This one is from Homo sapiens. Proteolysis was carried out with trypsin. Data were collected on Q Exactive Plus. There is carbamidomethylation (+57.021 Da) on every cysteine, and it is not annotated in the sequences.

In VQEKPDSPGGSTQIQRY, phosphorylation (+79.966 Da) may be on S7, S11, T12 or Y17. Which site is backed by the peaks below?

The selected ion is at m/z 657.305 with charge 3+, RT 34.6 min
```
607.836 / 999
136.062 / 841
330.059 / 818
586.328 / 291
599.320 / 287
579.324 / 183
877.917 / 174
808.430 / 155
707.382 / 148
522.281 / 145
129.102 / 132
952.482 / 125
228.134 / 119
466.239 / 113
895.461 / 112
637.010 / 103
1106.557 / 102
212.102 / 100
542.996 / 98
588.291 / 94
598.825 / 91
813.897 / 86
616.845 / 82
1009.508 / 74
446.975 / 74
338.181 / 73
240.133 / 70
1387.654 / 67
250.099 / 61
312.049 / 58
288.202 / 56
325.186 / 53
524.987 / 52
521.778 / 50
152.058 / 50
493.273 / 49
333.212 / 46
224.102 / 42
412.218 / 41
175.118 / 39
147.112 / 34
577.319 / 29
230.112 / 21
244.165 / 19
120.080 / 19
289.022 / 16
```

y7 at 895.461, y8 at 952.482 and y10 at 1106.557: consistent with S7, not with S11. The assignment to S7 agrees with y6 at 808.430, y7 at 895.461 and y8 at 952.482, while the assignment to T12 does not. Putting the modification on S7 matches y4 at 579.324, y5 at 707.382 and y6 at 808.430; putting it on Y17 does not. VQEKPDS[Phospho]PGGSTQIQRY, with S7 as the site.

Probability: 99%
Assigned peaks:
mz,ion
212.102,internal PGG
228.134,b2
338.181,y2
466.239,y3
579.324,y4
588.291,y11-H3PO4^2+
707.382,y5
808.430,y6
895.461,y7
952.482,y8
1009.508,y9
1106.557,y10
1387.654,y13-H3PO4